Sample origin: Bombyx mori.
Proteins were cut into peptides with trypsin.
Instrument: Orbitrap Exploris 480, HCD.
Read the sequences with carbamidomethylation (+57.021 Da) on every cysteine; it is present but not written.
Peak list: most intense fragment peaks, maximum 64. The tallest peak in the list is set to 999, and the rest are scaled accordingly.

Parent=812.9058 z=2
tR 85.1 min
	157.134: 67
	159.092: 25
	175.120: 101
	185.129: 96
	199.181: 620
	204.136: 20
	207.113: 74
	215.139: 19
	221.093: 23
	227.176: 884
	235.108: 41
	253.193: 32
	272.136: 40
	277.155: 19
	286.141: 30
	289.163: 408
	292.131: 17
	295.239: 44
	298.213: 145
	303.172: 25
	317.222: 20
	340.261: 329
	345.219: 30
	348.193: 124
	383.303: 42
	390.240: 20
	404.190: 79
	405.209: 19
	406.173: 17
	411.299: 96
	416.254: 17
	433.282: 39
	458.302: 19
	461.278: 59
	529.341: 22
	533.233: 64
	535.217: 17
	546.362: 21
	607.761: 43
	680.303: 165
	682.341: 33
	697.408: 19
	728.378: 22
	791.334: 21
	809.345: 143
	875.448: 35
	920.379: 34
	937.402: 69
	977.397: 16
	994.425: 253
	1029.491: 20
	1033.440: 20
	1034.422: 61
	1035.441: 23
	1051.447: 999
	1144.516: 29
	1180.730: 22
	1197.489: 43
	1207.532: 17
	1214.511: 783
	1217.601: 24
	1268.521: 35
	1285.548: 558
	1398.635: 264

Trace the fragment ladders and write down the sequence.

The 2+ precursor ion, m/z 812.9058, has neutral mass 1623.797 Da.

Series: y; read from: C-terminus; start: water plus a proton (19.018):
y1 175.120: +156.102 = R
y2 289.163: +114.043 = N
y3 404.190: +115.027 = D
y4 533.233: +129.043 = E
y5 680.303: +147.070 = F
y6 809.345: +129.042 = E
y7 937.402: +128.057 = Q
y8 994.425: +57.023 = G
y9 1051.447: +57.022 = G
y10 1214.511: +163.064 = Y
y11 1285.548: +71.037 = A
y12 1398.635: +113.087 = L/I
Intact peptide (MH+) less the final y ion: 226.17 = possibly L/I + L/I

b ions: N-terminus first, starting mass one proton (1.007):
b2 227.176: +226.169 = possibly L/I + L/I
b3 340.261: +113.085 = L/I
b4 411.299: +71.038 = A

Partial sequence: (226.169 Da)LAYGGQEFEDNR. I and L are not distinguished.

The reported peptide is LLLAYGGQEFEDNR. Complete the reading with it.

LL accounts for the 226.169 gap (calc. 226.168).
Peptide mass: 1623.789 Da (calculated).

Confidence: almost certain
Assigned peaks: 157.134 = LA-CO internal, 175.120 = y1, 185.129 = LA internal, 199.181 = a2, 207.113 = AY-CO internal, 221.093 = YG internal, 227.176 = b2, 235.108 = AY internal, 272.136 = y2-NH3, 289.163 = y2, 292.131 = AYG internal, 298.213 = LLA internal, 340.261 = b3, 348.193 = LAY internal, 383.303 = a4, 404.190 = y3, 406.173 = YGGQ internal, 411.299 = b4, 461.278 = LLAY internal, 533.233 = y4, 607.761 = y10^2, 680.303 = y5, 791.334 = y6-H2O, 809.345 = y6, 920.379 = y7-NH3, 937.402 = y7, 977.397 = y8-NH3, 994.425 = y8, 1033.440 = y9-H2O, 1034.422 = y9-NH3, 1051.447 = y9, 1197.489 = y10-NH3, 1214.511 = y10, 1268.521 = y11-NH3, 1285.548 = y11, 1398.635 = y12